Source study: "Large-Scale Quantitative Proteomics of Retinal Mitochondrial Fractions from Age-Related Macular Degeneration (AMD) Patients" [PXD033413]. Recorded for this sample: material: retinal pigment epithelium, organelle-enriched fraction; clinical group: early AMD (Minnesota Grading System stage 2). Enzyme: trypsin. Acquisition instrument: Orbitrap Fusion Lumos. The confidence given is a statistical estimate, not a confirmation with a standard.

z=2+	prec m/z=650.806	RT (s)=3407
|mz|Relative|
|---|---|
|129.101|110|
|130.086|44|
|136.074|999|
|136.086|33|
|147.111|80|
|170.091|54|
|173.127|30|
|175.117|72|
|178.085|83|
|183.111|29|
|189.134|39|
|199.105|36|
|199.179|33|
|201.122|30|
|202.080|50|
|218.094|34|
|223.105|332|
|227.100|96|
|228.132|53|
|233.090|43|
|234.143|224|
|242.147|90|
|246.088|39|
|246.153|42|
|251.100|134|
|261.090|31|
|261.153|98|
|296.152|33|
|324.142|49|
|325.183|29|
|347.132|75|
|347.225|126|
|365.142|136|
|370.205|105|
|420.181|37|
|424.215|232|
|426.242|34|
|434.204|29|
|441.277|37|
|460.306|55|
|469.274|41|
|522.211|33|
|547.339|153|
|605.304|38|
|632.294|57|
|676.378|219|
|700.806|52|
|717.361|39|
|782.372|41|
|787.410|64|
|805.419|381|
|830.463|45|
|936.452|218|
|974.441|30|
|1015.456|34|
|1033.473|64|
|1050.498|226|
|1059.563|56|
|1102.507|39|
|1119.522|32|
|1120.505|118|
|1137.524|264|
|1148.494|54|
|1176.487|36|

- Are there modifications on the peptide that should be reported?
  No.

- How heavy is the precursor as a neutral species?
  1299.597 Da, from (m/z − 1.00728) × 2.

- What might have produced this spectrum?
  1. YSNMEESLLSK (99%)

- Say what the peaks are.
  147.111 -> y1 | 234.143 -> y2 | 347.225 -> y3 | 460.306 -> y4 | 547.339 -> y5 | 676.378 -> y6 | 805.419 -> y7 | 936.452 -> y8 | 1050.498 -> y9 | 1137.524 -> y10 | 251.100 -> b2 | 365.142 -> b3 | 129.101 -> y1-H2O | 130.086 -> y1-NH3 | 787.410 -> y7-H2O | 1033.473 -> y9-NH3 | 1119.522 -> y10-H2O | 1120.505 -> y10-NH3 | 233.090 -> b2-H2O | 347.132 -> b3-H2O | 223.105 -> a2 | 173.127 -> int SL-CO | 183.111 -> int SL-H2O | 201.122 -> int SL | 202.080 -> int SN | 218.094 -> int NM-CO | 246.088 -> int NM | 261.090 -> int ME | 136.074 -> imm. Y

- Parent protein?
  Phosphatidylinositol 4-kinase alpha (PI4KA, P42356), residues 197 to 207.

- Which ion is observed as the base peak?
  m/z 136.074 is imm. Y: the immonium ion of tyrosine.

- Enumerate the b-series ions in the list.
  b2 and b3.